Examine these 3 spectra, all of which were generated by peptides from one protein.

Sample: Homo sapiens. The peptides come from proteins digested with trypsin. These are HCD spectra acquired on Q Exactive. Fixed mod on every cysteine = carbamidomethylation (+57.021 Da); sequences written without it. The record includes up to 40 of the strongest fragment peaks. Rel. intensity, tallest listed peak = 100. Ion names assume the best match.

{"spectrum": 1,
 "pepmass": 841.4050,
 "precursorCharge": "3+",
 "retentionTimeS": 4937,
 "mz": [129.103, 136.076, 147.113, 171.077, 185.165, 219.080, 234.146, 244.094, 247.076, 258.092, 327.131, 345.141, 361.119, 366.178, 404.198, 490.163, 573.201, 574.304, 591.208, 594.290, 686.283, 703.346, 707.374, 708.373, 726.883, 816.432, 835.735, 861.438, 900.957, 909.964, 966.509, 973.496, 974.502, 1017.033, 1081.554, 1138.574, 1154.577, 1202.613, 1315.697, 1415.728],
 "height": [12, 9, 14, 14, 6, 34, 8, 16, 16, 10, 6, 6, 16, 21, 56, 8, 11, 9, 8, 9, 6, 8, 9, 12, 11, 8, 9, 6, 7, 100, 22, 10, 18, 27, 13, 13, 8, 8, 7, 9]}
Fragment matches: y1-H2O 129.103, y1 147.113, a2 219.080, int NE 244.094, b2 247.076, int PC 258.092, int NET-H2O 327.131, int NET 345.141, b3 361.119, y3 404.198, b4 490.163, b5-H2O 573.201, y5 574.304, b5 591.208, b6-H2O 686.283, y6 703.346, y7 816.432, precursor-NH3^3 835.735, y15^2 861.438, y16-H2O^2 900.957, y16^2 909.964, y17^2 966.509, y18^2 1017.033, y19^2 1081.554, y20^2 1138.574
Match: DMNETLPGERPDTIHLEGLPCK
Confidence in the match: 0.99

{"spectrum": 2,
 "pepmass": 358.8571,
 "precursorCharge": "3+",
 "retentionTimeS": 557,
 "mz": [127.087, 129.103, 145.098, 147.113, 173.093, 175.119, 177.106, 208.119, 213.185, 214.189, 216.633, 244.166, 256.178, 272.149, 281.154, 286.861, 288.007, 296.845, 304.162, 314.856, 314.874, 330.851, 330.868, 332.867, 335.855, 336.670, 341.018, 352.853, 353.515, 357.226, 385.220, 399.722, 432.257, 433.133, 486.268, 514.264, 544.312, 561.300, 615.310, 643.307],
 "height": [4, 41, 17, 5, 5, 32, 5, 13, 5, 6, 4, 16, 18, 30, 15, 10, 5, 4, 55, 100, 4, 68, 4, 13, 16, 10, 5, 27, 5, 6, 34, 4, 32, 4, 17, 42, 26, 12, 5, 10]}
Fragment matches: y1 175.119, y3-NH3^2 208.119, y3^2 216.633, b2 256.178, y4-H2O^2 272.149, y4^2 281.154, y2 304.162, y5-H2O^2 336.670, precursor-H2O^3 352.853, a3 357.226, b3 385.220, y3 432.257, a4 486.268, b4 514.264, y4 561.300, a5 615.310, b5 643.307
Match: RVEEEKER
Confidence in the match: 0.99

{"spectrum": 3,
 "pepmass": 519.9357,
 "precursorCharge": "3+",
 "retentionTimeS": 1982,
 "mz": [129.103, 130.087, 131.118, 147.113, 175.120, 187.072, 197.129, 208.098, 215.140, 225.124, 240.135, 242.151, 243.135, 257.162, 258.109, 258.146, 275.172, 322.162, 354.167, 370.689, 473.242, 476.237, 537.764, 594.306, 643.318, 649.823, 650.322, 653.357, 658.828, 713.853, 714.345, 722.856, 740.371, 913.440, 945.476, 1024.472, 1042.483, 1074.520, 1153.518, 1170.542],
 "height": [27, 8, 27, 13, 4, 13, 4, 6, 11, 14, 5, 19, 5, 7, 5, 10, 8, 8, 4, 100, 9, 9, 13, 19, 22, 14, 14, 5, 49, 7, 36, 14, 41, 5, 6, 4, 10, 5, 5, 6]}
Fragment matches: y1-H2O 129.103, y1-NH3 130.087, y1 147.113, int EL-CO 215.140, b2-NH3 225.124, b2 242.151, int EL 243.135, y2-H2O 257.162, int QE 258.109, y2-NH3 258.146, y2 275.172, b3-NH3 354.167, y7^2 473.242, y8^2 537.764, y9^2 594.306, y10-H2O^2 649.823, y10-H2O^2 M+1 650.322, y10^2 658.828, y11-H2O^2 713.853, y11-NH3^2 714.345, y11^2 722.856, y7 945.476, y8 1074.520
Match: LQELEQQREEQK
Confidence in the match: 0.99

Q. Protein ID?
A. A-kinase anchor protein 17A (AKAP17A, Q02040).

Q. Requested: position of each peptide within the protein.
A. DMNETLPGERPDTIHLEGLPCK (136-157), LQELEQQREEQK (278-289), RVEEEKER (416-423).

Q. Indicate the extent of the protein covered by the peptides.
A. The peptides include 42 of the 695 residues of the protein (6%).